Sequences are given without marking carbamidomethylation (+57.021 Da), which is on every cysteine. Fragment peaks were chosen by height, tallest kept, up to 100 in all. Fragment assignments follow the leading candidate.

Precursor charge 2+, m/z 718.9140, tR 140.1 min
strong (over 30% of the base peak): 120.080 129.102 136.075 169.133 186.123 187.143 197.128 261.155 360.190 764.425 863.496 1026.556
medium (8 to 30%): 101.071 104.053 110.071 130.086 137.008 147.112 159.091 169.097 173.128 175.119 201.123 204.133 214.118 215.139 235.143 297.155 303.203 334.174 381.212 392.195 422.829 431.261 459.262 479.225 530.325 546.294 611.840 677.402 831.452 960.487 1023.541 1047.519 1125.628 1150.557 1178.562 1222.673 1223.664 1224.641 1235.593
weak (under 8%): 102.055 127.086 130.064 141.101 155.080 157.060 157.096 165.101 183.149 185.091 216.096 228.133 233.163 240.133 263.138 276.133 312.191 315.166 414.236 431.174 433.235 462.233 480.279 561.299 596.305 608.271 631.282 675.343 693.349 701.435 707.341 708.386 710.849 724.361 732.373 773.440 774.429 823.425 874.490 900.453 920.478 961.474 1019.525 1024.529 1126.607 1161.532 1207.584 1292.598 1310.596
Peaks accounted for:
- y9, 1026.556
- y1-18, 129.102
- b2-18, 197.128
- a2, 187.143
- y2-18, 186.123
- imm(Y), 136.075
- y7, 764.425
- imm(F), 120.080
- int PVY, 360.190
- y8, 863.496
- y1, 147.112
- y2, 204.133
- y4, 431.261
- y1-17, 130.086
- b2, 215.139
- y10, 1125.628
- imm(Q), 101.071
- y11, 1222.673
- int PVYV, 459.262
- y5, 530.325
- y6, 677.402
- int PVYVS, 546.294
- y3, 303.203
- int VSF, 334.174
- y11(2+), 611.840
- y4-17, 414.236
- int SFVQ, 462.233
- b3, 312.191
Proposed peptide: TLPVYVSFVQVGK
Confidence: confident
Monoisotopic mass: 1435.8075 Da
Precursor error: +4.1 ppm
Share of listed intensity explained: 51%
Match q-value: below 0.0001
Probable co-eluting peptide: FLREWVESMGGK (2+, m/z 719.86): y3 261.155, y4 392.195, y5 479.225, y6 608.271, y7 707.341, b6 831.452, b7 960.487, b8 1047.519, b9 1178.562, b11 1292.598

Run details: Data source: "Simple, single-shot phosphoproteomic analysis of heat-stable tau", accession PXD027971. The study covers Macaca mulatta and Rattus norvegicus. The sample: material: dorsolateral prefrontal cortex; time: 28.6 years of age; age group: aged; extract: heat-stable fraction, total lysate (unenriched). Protease: trypsin. Instrument for these spectra: Q Exactive.